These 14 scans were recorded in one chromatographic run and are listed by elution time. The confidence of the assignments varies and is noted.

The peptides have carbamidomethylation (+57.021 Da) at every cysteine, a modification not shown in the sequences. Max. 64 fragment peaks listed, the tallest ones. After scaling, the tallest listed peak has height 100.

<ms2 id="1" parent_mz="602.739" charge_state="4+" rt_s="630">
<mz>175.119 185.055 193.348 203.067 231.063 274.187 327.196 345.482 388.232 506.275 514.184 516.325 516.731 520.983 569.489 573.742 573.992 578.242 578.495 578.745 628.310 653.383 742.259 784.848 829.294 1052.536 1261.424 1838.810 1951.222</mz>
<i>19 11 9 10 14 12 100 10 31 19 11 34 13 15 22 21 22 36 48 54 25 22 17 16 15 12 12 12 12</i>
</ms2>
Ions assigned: 175.119 [y1], 274.187 [y2], 388.232 [y3], 516.325 [y4], 653.383 [y5], 327.196 [y5^2+], 506.275 [y8^2+], 628.310 [y10^2+], 231.063 [b2], 742.259 [b7], 784.848 [y13-H3PO4^2+], 829.294 [b15-H3PO4^2+], 203.067 [a2], 578.242 [p-H3PO4^4+], 578.495 [p-H3PO4^4+ isotope], 578.745 [p-H3PO4^4+ 2nd isotope]
Call: DDSHSAEDS(ph)EDEKDDHKNVR
Estimated confidence: 85%
Runners-up: nothing close

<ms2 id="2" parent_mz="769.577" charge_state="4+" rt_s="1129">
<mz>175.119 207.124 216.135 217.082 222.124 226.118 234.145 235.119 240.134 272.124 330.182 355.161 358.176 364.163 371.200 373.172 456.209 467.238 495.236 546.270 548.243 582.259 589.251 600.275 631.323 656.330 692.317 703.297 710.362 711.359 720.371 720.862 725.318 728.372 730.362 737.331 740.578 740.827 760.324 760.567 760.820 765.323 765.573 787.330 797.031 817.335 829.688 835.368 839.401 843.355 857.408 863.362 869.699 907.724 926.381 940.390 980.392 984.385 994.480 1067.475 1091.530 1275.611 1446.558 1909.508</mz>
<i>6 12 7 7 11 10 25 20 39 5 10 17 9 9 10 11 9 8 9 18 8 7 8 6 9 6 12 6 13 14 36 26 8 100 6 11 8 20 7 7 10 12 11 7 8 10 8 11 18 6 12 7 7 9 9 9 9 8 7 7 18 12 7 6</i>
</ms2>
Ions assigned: 234.145 [y2], 371.200 [y3], 631.323 [y5], 728.372 [y6], 857.408 [y7], 994.480 [y8], 1091.530 [y9], 546.270 [y9^2+], 1275.611 [y11], 692.317 [y18^3+], 829.688 [y22^3+], 373.172 [b3], 589.251 [b5], 216.135 [y2-H2O], 710.362 [y6-H2O], 711.359 [y6-NH3], 839.401 [y7-H2O], 240.134 [b2-H2O], 355.161 [b3-H2O], 456.209 [b4-H2O], 817.335 [b8-NH3], 984.385 [b18-NH3^2+], 765.323 [p-NH3^4+], 207.124 [int(PH-CO)], 217.082 [int(DT)], 226.118 [int(QP)], 235.119 [int(PH)], 358.176 [int(PPY)], 364.163 [int(PHE)], 495.236 [int(PPYH)], 548.243 [int(PSPHE)], 765.573 [p-NH3^4+ isotope]
Call: EKDTDSTGS(ph)PDRDGMQPSPHEPPYHSK
Estimated confidence: 65%
Runners-up: EKDTDS(ph)TGSPDRDGMQPSPHEPPYHSK - 15%; EKDTDST(ph)GSPDRDGMQPSPHEPPYHSK - 10%
The fragments leave the site open.

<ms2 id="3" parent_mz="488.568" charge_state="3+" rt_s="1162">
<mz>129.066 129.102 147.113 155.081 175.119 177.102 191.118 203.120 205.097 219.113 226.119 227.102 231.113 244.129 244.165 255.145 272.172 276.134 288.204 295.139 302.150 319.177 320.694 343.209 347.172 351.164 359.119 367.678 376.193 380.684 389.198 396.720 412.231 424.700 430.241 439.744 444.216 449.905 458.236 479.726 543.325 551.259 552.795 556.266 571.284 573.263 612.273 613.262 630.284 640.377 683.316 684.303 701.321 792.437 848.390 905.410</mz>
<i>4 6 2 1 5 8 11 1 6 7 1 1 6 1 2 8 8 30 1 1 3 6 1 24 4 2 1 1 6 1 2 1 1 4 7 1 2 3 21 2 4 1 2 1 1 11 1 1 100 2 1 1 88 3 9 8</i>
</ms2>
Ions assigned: 175.119 [y1], 272.172 [y2], 430.241 [y4], 543.325 [y5], 640.377 [y6], 320.694 [y6^2+], 244.129 [b2], 255.145 [y2-NH3], 412.231 [y4-H2O], 226.119 [b2-H2O], 227.102 [b2-NH3]
Call: KDPSQTS(ph)PLGTPR
Estimated confidence: 75%
Runners-up: KDPSQT(ph)SPLGTPR - 15%
The fragments leave the site open.

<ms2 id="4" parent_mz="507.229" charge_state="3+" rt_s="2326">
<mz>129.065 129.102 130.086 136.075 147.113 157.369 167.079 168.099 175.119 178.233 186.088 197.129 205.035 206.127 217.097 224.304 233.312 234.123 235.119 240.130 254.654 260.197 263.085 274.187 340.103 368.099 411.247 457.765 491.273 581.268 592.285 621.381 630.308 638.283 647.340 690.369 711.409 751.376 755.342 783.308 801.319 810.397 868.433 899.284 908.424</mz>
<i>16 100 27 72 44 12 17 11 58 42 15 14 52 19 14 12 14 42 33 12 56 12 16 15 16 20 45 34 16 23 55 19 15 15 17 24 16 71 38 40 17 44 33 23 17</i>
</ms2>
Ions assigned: 175.119 [y1], 274.187 [y2], 411.247 [y3], 206.127 [y3^2+], 254.654 [y4^2+], 621.381 [y5], 899.284 [b8], 491.273 [y4-NH3], 801.319 [b8-H3PO4]
Call: SSS(ph)HGDTFLPHVR
Estimated confidence: 25%
Runners-up: S(ph)SSHGDTFLPHVR - 20%; SSSHGDT(ph)FLPHVR - 20%; SS(ph)SHGDTFLPHVR - 20%
The fragments leave the site open.

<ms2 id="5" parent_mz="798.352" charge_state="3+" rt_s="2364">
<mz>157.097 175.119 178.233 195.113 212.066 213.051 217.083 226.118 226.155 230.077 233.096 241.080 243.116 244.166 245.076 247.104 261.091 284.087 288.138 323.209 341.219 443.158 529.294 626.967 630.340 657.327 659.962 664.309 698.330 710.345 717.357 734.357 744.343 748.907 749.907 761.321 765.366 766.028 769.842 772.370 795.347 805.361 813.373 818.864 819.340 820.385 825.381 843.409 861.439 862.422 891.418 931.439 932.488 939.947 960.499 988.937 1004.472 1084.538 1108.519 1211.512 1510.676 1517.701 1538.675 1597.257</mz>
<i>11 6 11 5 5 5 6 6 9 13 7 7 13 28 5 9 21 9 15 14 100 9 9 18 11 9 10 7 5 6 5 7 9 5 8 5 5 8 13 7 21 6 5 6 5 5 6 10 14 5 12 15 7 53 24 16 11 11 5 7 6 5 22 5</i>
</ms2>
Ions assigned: 244.166 [y2], 341.219 [y3], 772.370 [y7], 1084.538 [y10], 988.937 [y17^2+], 157.097 [b2], 288.138 [b3], 226.155 [y2-H2O], 323.209 [y3-H2O], 891.418 [y16-H3PO4^2+], 939.947 [y17-H3PO4^2+], 1004.472 [y18-H3PO4^2+], 1211.512 [b11-H3PO4]
Call: GVMEPPERDMS(ph)PSKDNMAPPK
Estimated confidence: 85%
Runners-up: nothing close

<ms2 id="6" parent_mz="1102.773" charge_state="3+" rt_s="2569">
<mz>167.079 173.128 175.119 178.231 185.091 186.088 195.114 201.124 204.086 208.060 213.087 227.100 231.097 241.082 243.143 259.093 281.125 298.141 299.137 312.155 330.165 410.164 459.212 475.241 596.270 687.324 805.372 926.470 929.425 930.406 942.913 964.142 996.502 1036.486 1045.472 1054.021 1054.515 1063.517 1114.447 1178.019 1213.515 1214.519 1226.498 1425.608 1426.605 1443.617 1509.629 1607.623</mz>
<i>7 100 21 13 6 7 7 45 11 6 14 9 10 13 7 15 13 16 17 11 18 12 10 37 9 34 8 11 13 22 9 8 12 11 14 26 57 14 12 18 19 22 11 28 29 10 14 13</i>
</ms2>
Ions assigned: 175.119 [y1], 475.241 [y3], 687.324 [y5], 930.406 [y7], 201.124 [b2], 330.165 [b3], 459.212 [b4], 1114.447 [y9-H3PO4], 1213.515 [y10-H3PO4], 1425.608 [y12-H3PO4], 1226.498 [y22-H3PO4^2+], 312.155 [b3-H2O], 173.128 [a2], 185.091 [int(PS)], 213.087 [int(PD)], 231.097 [int(EE-CO)], 241.082 [int(EE-H2O)], 259.093 [int(EE)], 281.125 [int(PSN-H2O)], 298.141 [int(PEA)], 299.137 [int(PSN)], 596.270 [int(PSNPEA)], 1214.519 [y10-H3PO4 isotope], 1426.605 [y12-H3PO4 isotope]
Call: TVEEPSNPEASSSTSVT(ph)PDVS(ph)DNEPDHYR
Estimated confidence: 30%
Runners-up: TVEEPSNPEASSSTS(ph)VTPDVS(ph)DNEPDHYR - 10%; TVEEPSNPEAS(ph)SSTSVTPDVS(ph)DNEPDHYR - 10%; TVEEPSNPEASS(ph)STSVTPDVS(ph)DNEPDHYR - 10%
The fragments leave the site open.

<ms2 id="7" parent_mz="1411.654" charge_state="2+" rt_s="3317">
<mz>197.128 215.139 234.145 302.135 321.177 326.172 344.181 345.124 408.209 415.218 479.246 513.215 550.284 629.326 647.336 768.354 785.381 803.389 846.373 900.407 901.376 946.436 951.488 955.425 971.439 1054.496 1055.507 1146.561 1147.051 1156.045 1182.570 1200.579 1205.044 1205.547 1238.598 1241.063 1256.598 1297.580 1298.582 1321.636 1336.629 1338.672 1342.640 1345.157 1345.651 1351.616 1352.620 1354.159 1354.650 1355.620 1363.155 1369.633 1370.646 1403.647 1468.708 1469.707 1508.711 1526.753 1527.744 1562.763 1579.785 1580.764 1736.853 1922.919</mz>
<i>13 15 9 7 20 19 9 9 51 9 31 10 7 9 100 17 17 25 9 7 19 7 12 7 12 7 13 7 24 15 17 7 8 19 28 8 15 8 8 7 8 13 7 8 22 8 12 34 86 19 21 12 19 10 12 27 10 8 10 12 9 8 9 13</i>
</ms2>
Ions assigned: 234.145 [y2], 321.177 [y3], 408.209 [y4], 479.246 [y5], 550.284 [y6], 647.336 [y7], 901.376 [y9], 1297.580 [y13], 215.139 [b2], 344.181 [b3], 415.218 [b4], 846.373 [b8], 1369.633 [b13], 1468.708 [b14], 629.326 [y7-H2O], 803.389 [y9-H3PO4], 1256.598 [y14-H3PO4], 1579.785 [y17-H3PO4], 197.128 [b2-H2O], 326.172 [b3-H2O], 1351.616 [b13-H2O], 302.135 [int(TEA)], 345.124 [int(PSC)], 1298.582 [y13 isotope], 1352.620 [b13-H2O isotope], 1370.646 [b13 isotope]
Call: LTEAPSCSVSISHVGPIADSS(ph)PAASSSK
Estimated confidence: 85%
Runners-up: LTEAPSCSVSISHVGPIADS(ph)SPAASSSK - 10%
The fragments leave the site open.

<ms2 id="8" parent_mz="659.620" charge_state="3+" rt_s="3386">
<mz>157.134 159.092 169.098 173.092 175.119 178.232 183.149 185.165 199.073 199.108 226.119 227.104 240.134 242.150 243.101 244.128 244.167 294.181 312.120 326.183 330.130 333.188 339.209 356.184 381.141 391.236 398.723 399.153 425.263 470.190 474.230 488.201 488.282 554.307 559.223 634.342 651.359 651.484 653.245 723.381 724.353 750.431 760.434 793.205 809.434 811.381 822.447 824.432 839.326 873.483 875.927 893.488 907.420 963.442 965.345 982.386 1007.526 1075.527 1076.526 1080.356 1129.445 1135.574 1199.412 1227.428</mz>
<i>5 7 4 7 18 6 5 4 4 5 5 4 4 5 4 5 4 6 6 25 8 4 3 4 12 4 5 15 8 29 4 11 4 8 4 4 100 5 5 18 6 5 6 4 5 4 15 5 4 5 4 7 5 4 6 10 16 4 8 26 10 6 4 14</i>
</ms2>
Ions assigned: 175.119 [y1], 425.263 [y3], 554.307 [y4], 651.359 [y5], 326.183 [y5^2+], 750.431 [y6], 1080.356 [b9], 1227.428 [b10], 982.386 [b9-H3PO4], 1129.445 [b10-H3PO4], 199.108 [int(PE-CO)], 227.104 [int(PE)]
Call: S(ph)SIHSEEDDFVPELHR
Estimated confidence: 40%
Runners-up: SSIHS(ph)EEDDFVPELHR - 25%; SS(ph)IHSEEDDFVPELHR - 20%
The fragments leave the site open.
Probably co-isolated: ALQNAVSTFVNR, 2+, precursor 660.36. Ions: 723.381 [y6], 822.447 [y7], 893.488 [y8], 1007.526 [y9]

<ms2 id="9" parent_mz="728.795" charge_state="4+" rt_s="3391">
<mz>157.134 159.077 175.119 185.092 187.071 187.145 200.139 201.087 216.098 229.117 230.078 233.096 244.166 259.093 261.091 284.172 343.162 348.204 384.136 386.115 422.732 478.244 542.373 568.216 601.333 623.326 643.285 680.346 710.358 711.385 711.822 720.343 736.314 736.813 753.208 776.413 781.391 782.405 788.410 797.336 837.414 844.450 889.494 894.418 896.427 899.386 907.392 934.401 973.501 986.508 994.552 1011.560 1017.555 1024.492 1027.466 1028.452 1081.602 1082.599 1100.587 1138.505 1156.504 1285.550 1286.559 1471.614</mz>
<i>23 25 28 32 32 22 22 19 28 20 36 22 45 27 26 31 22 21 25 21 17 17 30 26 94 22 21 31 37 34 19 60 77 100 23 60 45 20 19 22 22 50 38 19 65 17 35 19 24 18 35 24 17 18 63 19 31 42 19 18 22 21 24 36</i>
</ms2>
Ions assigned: 284.172 [y2], 623.326 [y5], 710.358 [y6], 781.391 [y7], 896.427 [y8], 1027.466 [y9], 343.162 [y9^3+], 1156.504 [y10], 1285.550 [y11], 643.285 [y11^2+], 1471.614 [y13], 736.314 [y13^2+], 907.392 [y16^2+], 1138.505 [y10-H2O], 753.208 [b6-H2O], 736.813 [y13^2+ isotope], 1286.559 [y11 isotope]
Call: MNCS(ph)PTSQIDNIGEEEMDASTTHHK
Estimated confidence: 80%
Runners-up: MNCSPTS(ph)QIDNIGEEEMDASTTHHK - 5%
The fragments leave the site open.

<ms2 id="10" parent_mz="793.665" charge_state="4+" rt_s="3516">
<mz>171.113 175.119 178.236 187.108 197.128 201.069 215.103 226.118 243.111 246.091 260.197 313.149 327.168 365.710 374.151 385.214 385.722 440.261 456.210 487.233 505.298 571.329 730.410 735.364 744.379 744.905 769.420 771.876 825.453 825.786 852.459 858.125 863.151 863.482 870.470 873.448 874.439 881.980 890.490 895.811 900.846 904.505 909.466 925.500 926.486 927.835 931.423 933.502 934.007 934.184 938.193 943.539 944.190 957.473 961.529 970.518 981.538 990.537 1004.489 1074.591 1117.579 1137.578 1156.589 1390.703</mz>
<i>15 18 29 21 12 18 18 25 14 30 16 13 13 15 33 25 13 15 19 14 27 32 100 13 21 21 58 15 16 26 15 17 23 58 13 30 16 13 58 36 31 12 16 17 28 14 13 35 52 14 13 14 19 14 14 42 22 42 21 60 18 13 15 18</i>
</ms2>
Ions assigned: 260.197 [y2], 505.298 [y5], 730.410 [y7], 365.710 [y7^2+], 890.490 [y16^2+], 934.007 [y17^2+], 990.537 [y18^2+], 1074.591 [y20^2+], 895.811 [y24^3+], 933.502 [y25^3+], 246.091 [b2], 374.151 [b3], 487.233 [b4], 769.420 [y14-NH3^2+], 881.980 [y16-NH3^2+], 925.500 [y17-NH3^2+], 981.538 [y18-H2O^2+], 926.486 [b8-H3PO4], 226.118 [int(PQ)], 243.111 [int(NQ)], 313.149 [int(SPQ)]
Call: MNQLLS(ph)RTPALSPQRPLTTQQPQSGTLK
Estimated confidence: 55%
Runners-up: MNQLLSRT(ph)PALSPQRPLTTQQPQSGTLK - 35%
The fragments leave the site open.

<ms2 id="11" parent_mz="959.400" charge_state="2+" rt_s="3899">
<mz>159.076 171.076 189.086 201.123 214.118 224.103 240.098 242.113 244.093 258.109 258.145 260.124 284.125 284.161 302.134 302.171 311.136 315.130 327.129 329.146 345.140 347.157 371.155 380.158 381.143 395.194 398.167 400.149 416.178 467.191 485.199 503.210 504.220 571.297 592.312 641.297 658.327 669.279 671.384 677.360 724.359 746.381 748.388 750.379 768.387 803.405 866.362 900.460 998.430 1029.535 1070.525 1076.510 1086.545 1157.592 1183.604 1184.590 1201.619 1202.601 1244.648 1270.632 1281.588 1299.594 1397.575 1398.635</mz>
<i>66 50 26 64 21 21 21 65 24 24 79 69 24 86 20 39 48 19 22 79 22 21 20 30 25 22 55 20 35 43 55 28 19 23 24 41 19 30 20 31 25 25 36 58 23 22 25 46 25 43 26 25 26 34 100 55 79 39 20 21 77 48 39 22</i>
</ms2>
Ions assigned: 400.149 [y3], 866.362 [y7], 1076.510 [y9], 1397.575 [y12], 159.076 [b2], 260.124 [b3], 347.157 [b4], 201.123 [y2-H3PO4], 302.171 [y3-H3PO4], 768.387 [y7-H3PO4], 1299.594 [y12-H3PO4], 242.113 [b3-H2O], 329.146 [b4-H2O], 416.178 [b5-H2O], 503.210 [b6-H2O], 669.279 [int(PGS(ph)PIH)], 677.360 [int(PIHSLE)]
Call: SATSSSPGS(ph)PIHSLETS(ph)L
Estimated confidence: 40%
Runners-up: SATSSSPGS(ph)PLHSLETS(ph)L - 40%; SATSSSPGS(ph)PIHSLET(ph)SL - 5%

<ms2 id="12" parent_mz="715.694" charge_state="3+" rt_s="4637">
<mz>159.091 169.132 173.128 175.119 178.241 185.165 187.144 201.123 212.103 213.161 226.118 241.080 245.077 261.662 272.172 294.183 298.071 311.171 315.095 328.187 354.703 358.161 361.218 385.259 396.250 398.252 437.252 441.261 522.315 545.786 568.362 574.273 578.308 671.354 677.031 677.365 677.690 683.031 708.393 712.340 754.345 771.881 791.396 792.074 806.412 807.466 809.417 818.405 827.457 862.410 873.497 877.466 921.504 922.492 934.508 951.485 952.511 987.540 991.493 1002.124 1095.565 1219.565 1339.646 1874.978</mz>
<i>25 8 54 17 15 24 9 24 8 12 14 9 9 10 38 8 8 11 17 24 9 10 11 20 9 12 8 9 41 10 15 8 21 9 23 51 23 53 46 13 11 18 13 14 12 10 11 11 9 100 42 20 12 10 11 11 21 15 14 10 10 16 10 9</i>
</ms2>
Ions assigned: 175.119 [y1], 272.172 [y2], 385.259 [y3], 522.315 [y4], 261.662 [y4^2+], 708.393 [y5], 354.703 [y5^2+], 807.466 [y6], 921.504 [y7], 1095.565 [y9], 398.252 [b3], 568.362 [b5], 952.511 [b9-H3PO4], 683.031 [p-H3PO4^3+], 159.091 [immonium W]
Call: RLQLGS(ph)SLDSSNVWHLPR
Estimated confidence: 55%
Runners-up: RLQLGSS(ph)LDSSNVWHLPR - 40%
The fragments leave the site open.

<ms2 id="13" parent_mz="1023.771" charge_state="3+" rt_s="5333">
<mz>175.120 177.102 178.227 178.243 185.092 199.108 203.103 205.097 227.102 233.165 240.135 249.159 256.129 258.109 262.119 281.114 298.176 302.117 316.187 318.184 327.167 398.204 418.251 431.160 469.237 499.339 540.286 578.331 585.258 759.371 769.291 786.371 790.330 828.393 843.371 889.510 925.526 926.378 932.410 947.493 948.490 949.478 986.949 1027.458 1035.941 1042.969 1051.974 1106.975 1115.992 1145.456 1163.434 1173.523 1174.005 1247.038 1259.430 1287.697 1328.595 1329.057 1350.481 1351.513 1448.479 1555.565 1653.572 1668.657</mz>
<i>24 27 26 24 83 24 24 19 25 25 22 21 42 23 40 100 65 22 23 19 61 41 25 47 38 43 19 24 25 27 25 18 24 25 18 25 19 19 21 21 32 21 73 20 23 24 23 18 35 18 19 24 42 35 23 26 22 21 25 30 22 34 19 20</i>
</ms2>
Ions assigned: 175.120 [y1], 418.251 [y3], 759.371 [y6], 926.378 [y7], 1035.941 [y17^2+], 203.103 [b2], 316.187 [b3], 828.393 [y7-H3PO4], 986.949 [y17-H3PO4^2+], 1115.992 [y19-H3PO4^2+], 1173.523 [y20-H3PO4^2+], 1247.038 [y21-H3PO4^2+], 1328.595 [y22-H3PO4^2+], 185.092 [b2-H2O], 298.176 [b3-H2O]
Call: TTLYFDEEPELEMESLTDS(ph)PEDRSR
Estimated confidence: 85%
Runners-up: nothing close

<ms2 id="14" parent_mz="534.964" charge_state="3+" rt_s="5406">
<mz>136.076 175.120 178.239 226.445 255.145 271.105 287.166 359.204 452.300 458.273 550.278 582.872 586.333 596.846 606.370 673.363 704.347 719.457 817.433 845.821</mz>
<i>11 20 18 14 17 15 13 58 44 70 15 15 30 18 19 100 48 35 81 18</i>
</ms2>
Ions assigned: 175.120 [y1], 359.204 [y3], 458.273 [y4], 586.333 [y5], 673.363 [y6], 550.278 [b4], 704.347 [b6], 817.433 [b7], 255.145 [y2-NH3], 452.300 [b4-H3PO4], 606.370 [b6-H3PO4], 719.457 [b7-H3PO4]
Call: RLS(ph)LPGLLSQVSPR
Estimated confidence: 99%
Runners-up: nothing close

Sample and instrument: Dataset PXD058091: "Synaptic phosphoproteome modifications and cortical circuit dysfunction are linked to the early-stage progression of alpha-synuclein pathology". The sample was sourced from Mus musculus. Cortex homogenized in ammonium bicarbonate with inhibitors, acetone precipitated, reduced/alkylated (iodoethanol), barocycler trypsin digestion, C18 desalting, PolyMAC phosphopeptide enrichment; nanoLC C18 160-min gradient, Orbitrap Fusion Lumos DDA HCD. Sample conditions: strain: C57; material: sensorimotor cortex homogenate; treatment: monomeric alpha-synuclein (control); time: 3 months post-injection; extract: phosphopeptide enrichment (PolyMAC). Proteins were proteolysed with trypsin. Note that the data were acquired on Orbitrap Fusion Lumos with HCD fragmentation.